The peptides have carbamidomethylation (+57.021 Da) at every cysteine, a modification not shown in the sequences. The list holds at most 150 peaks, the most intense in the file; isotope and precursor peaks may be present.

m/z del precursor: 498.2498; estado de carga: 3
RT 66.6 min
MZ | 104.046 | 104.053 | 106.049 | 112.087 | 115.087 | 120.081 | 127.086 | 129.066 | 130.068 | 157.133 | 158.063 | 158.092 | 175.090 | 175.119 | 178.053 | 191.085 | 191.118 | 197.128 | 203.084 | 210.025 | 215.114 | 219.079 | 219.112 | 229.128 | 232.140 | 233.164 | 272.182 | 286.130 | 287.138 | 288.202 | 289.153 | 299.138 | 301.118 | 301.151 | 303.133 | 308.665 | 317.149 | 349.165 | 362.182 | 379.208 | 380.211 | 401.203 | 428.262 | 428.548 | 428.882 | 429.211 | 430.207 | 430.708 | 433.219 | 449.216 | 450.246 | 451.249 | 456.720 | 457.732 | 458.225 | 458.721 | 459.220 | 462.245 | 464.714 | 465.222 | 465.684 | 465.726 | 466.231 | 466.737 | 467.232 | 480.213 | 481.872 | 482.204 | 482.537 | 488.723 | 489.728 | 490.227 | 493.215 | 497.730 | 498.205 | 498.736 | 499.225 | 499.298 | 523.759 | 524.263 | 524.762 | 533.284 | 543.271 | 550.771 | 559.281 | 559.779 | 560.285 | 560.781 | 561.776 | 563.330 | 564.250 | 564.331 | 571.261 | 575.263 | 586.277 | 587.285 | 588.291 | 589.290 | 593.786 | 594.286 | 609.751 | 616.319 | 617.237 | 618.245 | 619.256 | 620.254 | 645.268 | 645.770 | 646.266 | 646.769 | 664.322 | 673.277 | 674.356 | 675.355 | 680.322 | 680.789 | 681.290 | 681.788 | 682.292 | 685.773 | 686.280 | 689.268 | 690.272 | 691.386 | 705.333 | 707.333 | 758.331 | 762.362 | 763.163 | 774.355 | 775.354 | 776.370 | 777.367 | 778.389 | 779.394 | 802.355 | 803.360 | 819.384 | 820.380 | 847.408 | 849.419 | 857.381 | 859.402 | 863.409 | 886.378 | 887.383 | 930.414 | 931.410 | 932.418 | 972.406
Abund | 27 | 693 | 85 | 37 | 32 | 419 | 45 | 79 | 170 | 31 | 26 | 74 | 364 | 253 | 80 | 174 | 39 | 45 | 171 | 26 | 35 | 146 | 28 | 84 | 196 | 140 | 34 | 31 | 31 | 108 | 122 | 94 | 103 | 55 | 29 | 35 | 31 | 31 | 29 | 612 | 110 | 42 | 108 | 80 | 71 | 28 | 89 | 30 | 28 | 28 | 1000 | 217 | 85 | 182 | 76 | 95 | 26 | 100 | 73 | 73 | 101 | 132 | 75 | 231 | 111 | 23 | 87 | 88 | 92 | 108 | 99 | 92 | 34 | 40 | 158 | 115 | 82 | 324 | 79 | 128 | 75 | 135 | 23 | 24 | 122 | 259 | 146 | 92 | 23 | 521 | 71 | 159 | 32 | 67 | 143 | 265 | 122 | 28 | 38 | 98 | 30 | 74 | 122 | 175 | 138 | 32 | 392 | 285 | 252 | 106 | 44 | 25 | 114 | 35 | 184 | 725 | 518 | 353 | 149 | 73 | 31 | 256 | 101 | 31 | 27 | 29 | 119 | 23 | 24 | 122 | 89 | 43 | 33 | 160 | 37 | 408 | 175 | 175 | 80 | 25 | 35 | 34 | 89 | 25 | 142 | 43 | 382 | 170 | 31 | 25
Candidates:
1. FLSSTELQIAFGR with an aluminium ion in place of three protons (+23.958 Da) (unlocalised) | highly likely, 90%
Organism: Synechocystis sp.
Annotated peaks: y1 175.119 | y2 232.140 | y3 379.208 | y4 450.246 | y5 563.330 | y6 691.386 | b6 689.268 | b7 802.355 | b8 930.414 | y1-NH3 158.092 | y2-NH3 215.114 | y3-NH3 362.182 | y4-NH3 433.219 | y6-NH3 674.356 | a2 233.164 | a7 774.355 | R-NH3 immonium 112.087 | F immonium 120.081 | y3 13C 380.211 | y4 13C 451.249 | y5 13C 564.331 | y6-NH3 13C 675.355 | b6 13C 690.272 | a7 13C 775.354 | b7 13C 803.360 | b8 13C 931.410 | b8 13C2 932.418

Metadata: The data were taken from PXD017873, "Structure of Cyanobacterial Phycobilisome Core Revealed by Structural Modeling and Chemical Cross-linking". Material from Synechocystis sp. PCC 6803 substr. GT-S was analysed. The study aims to model the structure of the cyanobacterial phycobilisome core and its coupling to the photosystems. Isolated phycobilisome core preparations were cross-linked with an isotope-coded cross-linker, and the cross-links were identified by mass spectrometry. The cross-link restraints were combined with homology modeling. Proteins were proteolysed with trypsin. The mass spectrometer was Q Exactive HF.